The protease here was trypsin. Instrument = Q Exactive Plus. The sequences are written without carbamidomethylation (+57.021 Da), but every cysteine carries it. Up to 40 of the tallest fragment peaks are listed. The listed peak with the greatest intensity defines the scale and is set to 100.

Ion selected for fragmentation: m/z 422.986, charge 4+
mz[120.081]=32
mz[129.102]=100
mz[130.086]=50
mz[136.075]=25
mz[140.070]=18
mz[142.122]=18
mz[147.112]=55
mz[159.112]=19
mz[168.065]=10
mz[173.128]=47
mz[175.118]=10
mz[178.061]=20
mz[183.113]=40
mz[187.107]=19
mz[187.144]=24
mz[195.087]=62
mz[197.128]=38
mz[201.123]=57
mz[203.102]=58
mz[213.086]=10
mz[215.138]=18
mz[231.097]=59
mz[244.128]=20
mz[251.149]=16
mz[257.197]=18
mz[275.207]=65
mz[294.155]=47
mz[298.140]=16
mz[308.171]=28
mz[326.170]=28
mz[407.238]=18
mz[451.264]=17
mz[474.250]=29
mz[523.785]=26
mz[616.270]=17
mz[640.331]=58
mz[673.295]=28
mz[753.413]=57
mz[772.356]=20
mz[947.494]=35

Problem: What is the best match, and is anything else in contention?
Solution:
* ITEVSLVGHLSYDKK: 0.99

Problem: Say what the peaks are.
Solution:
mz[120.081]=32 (?)
mz[129.102]=100 (y1-H2O)
mz[130.086]=50 (y1-NH3)
mz[136.075]=25 (Y immonium)
mz[140.070]=18 (?)
mz[142.122]=18 (?)
mz[147.112]=55 (y1)
mz[159.112]=19 (?)
mz[168.065]=10 (?)
mz[173.128]=47 (?)
mz[175.118]=10 (?)
mz[178.061]=20 (?)
mz[183.113]=40 (?)
mz[187.107]=19 (y3-NH3++)
mz[187.144]=24 (a2)
mz[195.087]=62 (?)
mz[197.128]=38 (b2-H2O)
mz[201.123]=57 (?)
mz[203.102]=58 (?)
mz[213.086]=10 (?)
mz[215.138]=18 (b2)
mz[231.097]=59 (?)
mz[244.128]=20 (?)
mz[251.149]=16 (?)
mz[257.197]=18 (y2-H2O)
mz[275.207]=65 (y2)
mz[294.155]=47 (VGH internal)
mz[298.140]=16 (?)
mz[308.171]=28 (GHL internal)
mz[326.170]=28 (b3-H2O)
mz[407.238]=18 (LVGH internal)
mz[451.264]=17 (?)
mz[474.250]=29 (y8++)
mz[523.785]=26 (y9++)
mz[616.270]=17 (?)
mz[640.331]=58 (y5)
mz[673.295]=28 (?)
mz[753.413]=57 (y6)
mz[772.356]=20 (?)
mz[947.494]=35 (y8)

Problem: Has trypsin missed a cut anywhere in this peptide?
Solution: n = 1; after K14.

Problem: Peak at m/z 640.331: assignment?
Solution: That's y5 at m/z 640.331, in other words the last 5 residues (SYDKK), charge 1+.

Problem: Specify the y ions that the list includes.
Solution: y1, y2, y5, y6, y8 and y9.

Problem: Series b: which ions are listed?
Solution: b2.